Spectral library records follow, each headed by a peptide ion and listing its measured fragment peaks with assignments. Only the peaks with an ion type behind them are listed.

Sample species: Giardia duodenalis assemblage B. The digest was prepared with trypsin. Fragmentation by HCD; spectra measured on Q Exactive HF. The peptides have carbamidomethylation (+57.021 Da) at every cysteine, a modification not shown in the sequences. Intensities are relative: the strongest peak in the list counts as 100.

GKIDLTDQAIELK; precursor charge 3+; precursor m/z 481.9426
{101.071, 30%}(imm Q) {102.055, 22%}(imm E) {129.103, 100%}(y1-18)
{130.087, 37%}(y1-17) {147.113, 53%}(y1) {186.124, 26%}(b2)
{260.197, 40%}(y2) {371.228, 23%}(y3-18) {414.235, 21%}(b4)
{502.325, 28%}(y4) {573.361, 32%}(y5)
Est. probability: 0.90

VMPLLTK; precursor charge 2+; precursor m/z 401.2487
{70.066, 19%}(imm P) {72.082, 53%}(imm V) {74.061, 4%}(imm T)
{84.081, 13%}(imm K-17) {86.097, 100%}(imm L/I) {104.053, 12%}(imm M)
{129.102, 27%}(y1-18) {147.113, 12%}(y1) {183.150, 11%}(int PL-28)
{203.121, 82%}(a2) {211.144, 25%}(int PL) {231.116, 12%}(b2)
{248.161, 16%}(y2) {286.195, 24%}(y5^2) {324.228, 13%}(int PLL)
{361.245, 16%}(y3) {425.274, 5%}(int PLLT) {474.327, 6%}(y4)
{571.381, 50%}(y5)
Est. probability: 0.99

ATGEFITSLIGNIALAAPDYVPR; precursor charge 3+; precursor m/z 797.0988
{173.092, 8%}(b2) {175.119, 18%}(y1) {185.128, 16%}(int IA)
{199.180, 9%}(int LI-28) {201.124, 9%}(int SL) {213.087, 10%}(int PD)
{227.175, 8%}(int LI) {255.144, 8%}(y2-17) {256.166, 9%}(int ALA)
{272.172, 14%}(y2) {285.156, 12%}(int IGN) {334.139, 7%}(int GEF)
{359.156, 13%}(b4) {373.696, 27%}(y6^2) {506.230, 10%}(b5)
{534.305, 46%}(y4) {619.313, 10%}(b6) {649.331, 14%}(y5)
{746.384, 100%}(y6) {817.420, 47%}(y7) {888.460, 64%}(y8)
{920.475, 10%}(b9) {1001.543, 29%}(y9) {1072.577, 27%}(y10)
Est. probability: 0.99